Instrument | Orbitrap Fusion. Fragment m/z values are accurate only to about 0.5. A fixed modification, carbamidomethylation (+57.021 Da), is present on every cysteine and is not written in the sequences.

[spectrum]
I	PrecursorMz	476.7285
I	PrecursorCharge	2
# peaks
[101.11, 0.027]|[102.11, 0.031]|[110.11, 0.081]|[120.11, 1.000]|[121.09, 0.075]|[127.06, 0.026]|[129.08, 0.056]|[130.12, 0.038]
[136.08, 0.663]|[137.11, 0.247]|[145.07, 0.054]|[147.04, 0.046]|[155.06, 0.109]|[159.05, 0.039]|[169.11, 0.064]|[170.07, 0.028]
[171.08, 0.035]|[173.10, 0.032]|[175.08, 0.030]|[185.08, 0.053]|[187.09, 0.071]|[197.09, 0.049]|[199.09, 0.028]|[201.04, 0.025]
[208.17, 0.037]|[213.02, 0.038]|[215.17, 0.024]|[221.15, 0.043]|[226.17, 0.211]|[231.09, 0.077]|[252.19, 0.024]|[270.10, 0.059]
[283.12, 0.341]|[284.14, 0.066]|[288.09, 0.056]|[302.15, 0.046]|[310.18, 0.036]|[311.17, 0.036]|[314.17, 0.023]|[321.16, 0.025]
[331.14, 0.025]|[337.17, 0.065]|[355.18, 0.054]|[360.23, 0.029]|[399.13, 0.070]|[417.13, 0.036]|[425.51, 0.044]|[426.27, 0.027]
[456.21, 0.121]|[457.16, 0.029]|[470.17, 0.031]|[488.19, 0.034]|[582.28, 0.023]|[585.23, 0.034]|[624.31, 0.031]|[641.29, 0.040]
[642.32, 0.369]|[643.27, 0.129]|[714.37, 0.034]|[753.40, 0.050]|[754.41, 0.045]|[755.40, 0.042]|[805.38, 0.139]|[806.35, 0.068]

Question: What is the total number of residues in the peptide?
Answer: A total of 8 residues.

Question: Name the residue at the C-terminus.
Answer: Residue: lysine (K).

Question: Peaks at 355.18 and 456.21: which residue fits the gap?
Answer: The match is threonine (T): gap 101.03, residue mass 101.05.

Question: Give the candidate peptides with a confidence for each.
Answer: FYGETEAK[+8.0142]
Reliability: 99%

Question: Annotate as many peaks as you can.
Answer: 155.06 (y1 +K[+8.0142]); 226.17 (y2 +A); 355.18 (y3 +E); 456.21 (y4 +T); 585.23 (y5 +E); 642.32 (y6 +G); 805.38 (y7 +Y); 311.17 (b2 +FY); 208.17 (y2-H2O); 337.17 (y3-H2O); 624.31 (y6-H2O); 283.12 (a2); 136.08 (immonium Y); 457.16 (y4 13C); 643.27 (y6 13C); 806.35 (y7 13C)

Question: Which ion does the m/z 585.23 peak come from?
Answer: m/z 585.23 corresponds to y5, i.e. the last 5 residues (ETEAK), charge 1+.

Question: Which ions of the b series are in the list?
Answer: b2.

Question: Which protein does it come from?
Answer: ATPase family gene 2 protein homolog A (AFG2A, Q8NB90), residues 427 to 434.